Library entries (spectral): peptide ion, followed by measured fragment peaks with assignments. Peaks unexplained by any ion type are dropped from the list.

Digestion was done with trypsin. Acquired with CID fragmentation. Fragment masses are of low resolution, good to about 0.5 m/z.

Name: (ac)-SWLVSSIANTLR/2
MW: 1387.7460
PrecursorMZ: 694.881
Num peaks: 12
429.1 183 b3
503.1 664 y4
504.2 218 y4 13C
528.1 334 b4
574.1 903 y5
575.2 189 y5 13C
615.0 159 b5
685.5 999 prec-H2O 2+
774.3 190 y7
861.2 376 y8
862.2 211 y8 13C
960.3 171 y9
Probability correct: 0.99